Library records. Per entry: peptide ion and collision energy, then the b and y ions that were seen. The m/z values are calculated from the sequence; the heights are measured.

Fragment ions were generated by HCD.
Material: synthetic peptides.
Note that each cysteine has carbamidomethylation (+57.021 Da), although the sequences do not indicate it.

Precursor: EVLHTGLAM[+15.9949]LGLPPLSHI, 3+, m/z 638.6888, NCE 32
229.118 12 b_2
269.161 70 y_2
283.668 17 y_5²⁺
332.195 210 y_6²⁺
356.193 62 y_3
411.229 24 b_8²⁺
479.261 21 b_4
484.747 86 b_9²⁺
541.289 8 b_10²⁺
547.307 14 y_10²⁺
566.330 140 y_5
569.800 19 b_11²⁺
580.309 19 b_5
637.330 21 b_6
663.382 999 y_6
750.414 43 b_7
776.466 48 y_7
821.452 141 b_8
823.453 9 b_16²⁺
833.488 144 y_8
946.572 67 y_9
968.487 131 b_9
1081.571 18 b_10
1138.593 117 b_11
1251.677 23 b_12

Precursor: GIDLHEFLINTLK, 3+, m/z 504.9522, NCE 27
147.113 31 y_1
171.113 111 b_2
294.689 25 y_5²⁺
361.245 14 y_3
475.287 81 y_4
557.816 197 y_9²⁺
588.372 116 y_5
614.358 69 y_10²⁺
671.872 999 y_11²⁺
701.456 39 y_6
812.394 71 b_7
848.524 55 y_7
925.478 35 b_8
977.567 63 y_8

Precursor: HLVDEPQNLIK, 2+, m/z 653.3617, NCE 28
147.113 108 y_1
251.150 691 b_2
260.197 73 y_2
350.219 113 b_3
373.281 19 y_3
410.203 37 b_7²⁺
465.246 95 b_4
467.225 132 b_8²⁺
487.324 37 y_4
523.767 78 b_9²⁺
594.288 188 b_5
712.435 230 y_6
819.400 66 b_7
841.478 151 y_7
933.442 174 b_8
956.505 292 y_8
1046.526 168 b_9
1055.573 999 y_9
1159.611 77 b_10
1168.657 247 y_10

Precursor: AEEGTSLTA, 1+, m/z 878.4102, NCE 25
191.103 126 y_2
201.087 161 b_2
304.187 44 y_3
330.130 142 b_3
387.151 76 b_4
391.219 76 y_4
488.199 390 b_5
492.266 82 y_5
549.288 176 y_6
575.231 478 b_6
678.330 340 y_7
688.315 999 b_7
789.362 855 b_8
807.373 21 y_8

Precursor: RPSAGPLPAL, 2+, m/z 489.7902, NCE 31
132.102 66 y_1
203.139 52 y_2
283.656 110 b_6²⁺
300.192 448 y_3
340.198 61 b_7²⁺
388.724 72 b_8²⁺
424.243 11 b_9²⁺
469.252 118 b_5
566.305 25 b_6
679.389 999 b_7
847.478 116 b_9

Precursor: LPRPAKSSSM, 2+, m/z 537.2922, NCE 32
150.058 495 y_1
237.090 857 y_2
324.122 113 y_3
332.219 138 b_6²⁺
367.245 444 b_3
375.735 278 b_7²⁺
411.154 88 y_4
419.251 525 b_8²⁺
462.767 622 b_9²⁺
480.750 646 y_9²⁺
535.335 325 b_5
539.249 113 y_5
663.430 999 b_6
707.339 293 y_7
750.462 415 b_7
837.494 350 b_8
863.440 139 y_8
960.493 337 y_9